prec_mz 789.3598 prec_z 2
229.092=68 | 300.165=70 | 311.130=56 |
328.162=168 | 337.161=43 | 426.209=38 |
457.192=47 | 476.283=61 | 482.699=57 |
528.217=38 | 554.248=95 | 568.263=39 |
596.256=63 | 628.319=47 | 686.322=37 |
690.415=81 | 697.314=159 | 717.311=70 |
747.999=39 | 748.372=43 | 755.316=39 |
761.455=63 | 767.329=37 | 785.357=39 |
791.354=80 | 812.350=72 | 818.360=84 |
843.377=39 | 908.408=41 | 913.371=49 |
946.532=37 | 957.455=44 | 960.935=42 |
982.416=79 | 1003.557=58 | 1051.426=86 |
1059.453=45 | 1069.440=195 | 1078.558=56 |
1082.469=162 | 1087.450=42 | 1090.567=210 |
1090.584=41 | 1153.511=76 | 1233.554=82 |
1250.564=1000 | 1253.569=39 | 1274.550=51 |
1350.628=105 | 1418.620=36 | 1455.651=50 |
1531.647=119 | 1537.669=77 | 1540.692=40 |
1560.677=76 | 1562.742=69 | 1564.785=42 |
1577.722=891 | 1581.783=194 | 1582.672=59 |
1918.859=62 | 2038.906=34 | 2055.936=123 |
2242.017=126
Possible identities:
1) NNVPATYTYDEYK 99%
Modifications: none; Calculated monoisotopic mass: 1576.7046 Da; Precursor error: +0.3 ppm; Matched intensity: 43%; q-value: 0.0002; Protein: Collagen alpha-2(VIII) chain (COL8A2, P25067); Residues: 640-652; Organism: Homo sapiens; Precursor neutral mass: 1576.705 Da
Matched peaks:
1250.56 → y10+
1577.72 → precursor+
328.16 → b3+
1082.47 → y8+
554.25 → y4+
818.36 → y6+
1153.51 → y9+
717.31 → y5+
300.17 → a3+
229.09 → b2+
482.70 → y7-NH3++

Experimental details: Species: Homo sapiens. Peptides were produced with trypsin as the protease. Run on timsTOF Pro. Where isotope peaks gave a fragment's charge, it was converted to its singly charged m/z.